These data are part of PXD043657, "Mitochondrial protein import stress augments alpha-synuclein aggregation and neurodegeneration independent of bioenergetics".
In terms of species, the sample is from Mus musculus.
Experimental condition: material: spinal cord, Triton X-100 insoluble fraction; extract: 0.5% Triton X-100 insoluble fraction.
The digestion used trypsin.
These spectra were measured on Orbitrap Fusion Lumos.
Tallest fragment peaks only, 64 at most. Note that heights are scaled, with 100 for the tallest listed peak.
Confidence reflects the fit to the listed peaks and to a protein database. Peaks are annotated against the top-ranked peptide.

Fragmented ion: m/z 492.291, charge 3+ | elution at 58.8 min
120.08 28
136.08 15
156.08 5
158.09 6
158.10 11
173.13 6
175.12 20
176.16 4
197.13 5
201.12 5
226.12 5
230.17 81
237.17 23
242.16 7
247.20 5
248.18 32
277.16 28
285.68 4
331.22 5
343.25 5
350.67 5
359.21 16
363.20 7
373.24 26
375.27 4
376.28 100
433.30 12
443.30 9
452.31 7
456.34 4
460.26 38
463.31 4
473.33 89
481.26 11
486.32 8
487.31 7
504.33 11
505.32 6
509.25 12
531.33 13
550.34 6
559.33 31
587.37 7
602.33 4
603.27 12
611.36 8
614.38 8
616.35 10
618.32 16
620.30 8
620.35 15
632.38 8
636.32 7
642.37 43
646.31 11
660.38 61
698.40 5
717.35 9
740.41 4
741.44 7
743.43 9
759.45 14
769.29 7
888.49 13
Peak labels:
ion	m/z
y1	376.28
y2	473.33
y2^2	237.17
y3	587.37
b1	359.21
b2	460.26
b3	559.33
b4	660.38
b5	759.45
b6	888.49
y4-H2O	698.40
b4-H2O	642.37
b5-H2O	741.44
a1	331.22
a3	531.33
a4	632.38
int(TV-CO)	173.13
int(TV)	201.12
whole tag	230.17
What it could be: {"[+229.1629]-ETVTVENPK[+229.1629]": 0.99}
Elemental formula: C59[13C]8H113N13[15N]2O21 | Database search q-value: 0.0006 | Protein's organism: Mus musculus | Observed mass: 1473.851 Da